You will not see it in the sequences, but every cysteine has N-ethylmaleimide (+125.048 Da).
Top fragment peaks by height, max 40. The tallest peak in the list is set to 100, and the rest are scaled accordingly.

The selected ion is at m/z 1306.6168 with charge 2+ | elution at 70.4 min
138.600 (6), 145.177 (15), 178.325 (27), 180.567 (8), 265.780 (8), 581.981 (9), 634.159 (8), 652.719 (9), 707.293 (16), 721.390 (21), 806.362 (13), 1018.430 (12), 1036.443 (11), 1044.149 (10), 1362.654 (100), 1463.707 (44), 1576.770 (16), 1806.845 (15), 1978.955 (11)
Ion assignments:
707.293,b6
721.390,y7
806.362,b7
1018.430,b9-18
1036.443,b9
1362.654,y13
1463.707,y14
1576.770,y15
1806.845,y17
Peptide matches:
1. EVYEGEVTELTPAETENPLSGYGK, 90%
Mods: none
Formula: C114H174N26O44
Theoretical neutral mass: 2611.2177 Da
Cleavages seen: 6 of 23
Measured neutral mass: 2611.219 Da
Residues whose order the peaks leave open: E1-E6, T8-E9, P12-N17, P18-K24

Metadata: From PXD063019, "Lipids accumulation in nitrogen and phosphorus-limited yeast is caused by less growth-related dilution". The study covers Yarrowia lipolytica and Rhodotorula toruloides. Experimental condition: strain: IFO0880; material: cells; method: label-free data-dependent acquisition, Orbitrap Fusion Lumos. Proteolysis was carried out with trypsin. Tandem mass spectra were obtained by HCD.